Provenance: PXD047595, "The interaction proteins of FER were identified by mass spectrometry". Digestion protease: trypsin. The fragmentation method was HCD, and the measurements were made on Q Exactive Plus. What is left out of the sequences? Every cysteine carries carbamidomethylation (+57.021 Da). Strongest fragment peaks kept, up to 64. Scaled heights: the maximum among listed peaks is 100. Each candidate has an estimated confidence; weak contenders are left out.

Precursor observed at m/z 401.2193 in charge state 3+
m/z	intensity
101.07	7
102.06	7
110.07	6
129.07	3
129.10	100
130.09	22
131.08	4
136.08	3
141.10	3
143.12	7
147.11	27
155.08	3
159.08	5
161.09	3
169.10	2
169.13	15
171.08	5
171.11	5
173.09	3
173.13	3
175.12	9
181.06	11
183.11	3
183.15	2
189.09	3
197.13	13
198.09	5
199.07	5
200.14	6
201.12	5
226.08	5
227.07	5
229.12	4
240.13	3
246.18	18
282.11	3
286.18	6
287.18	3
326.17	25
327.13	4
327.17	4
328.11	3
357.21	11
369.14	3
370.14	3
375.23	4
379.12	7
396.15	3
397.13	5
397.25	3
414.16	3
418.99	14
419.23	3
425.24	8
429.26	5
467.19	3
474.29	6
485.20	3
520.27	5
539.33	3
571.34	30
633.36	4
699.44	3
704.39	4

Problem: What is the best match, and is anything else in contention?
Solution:
- QDTSAKPVEVK (prob. 0.99)

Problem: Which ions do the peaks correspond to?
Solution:
y1-H2O: 129.10
y5: 571.34
y1: 147.11
internal PVE: 326.17
y1-NH3: 130.09
y2: 246.18
y3-H2O: 357.21
internal PVEV: 425.24
immonium E: 102.06
a1: 101.07
y4: 474.29
y5^2: 286.18
y8^2: 429.26
b2-NH3: 227.07
b2-H2O: 226.08
y3: 375.23
b3-H2O: 327.13
b3-NH3: 328.11
b4-H2O: 414.16
b5-H2O: 485.20
y6: 699.44

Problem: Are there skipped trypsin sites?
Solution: None were missed.

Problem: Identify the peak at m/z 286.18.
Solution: That's y5^2 at m/z 286.18, in other words the last 5 residues (PVEVK), charge 2+.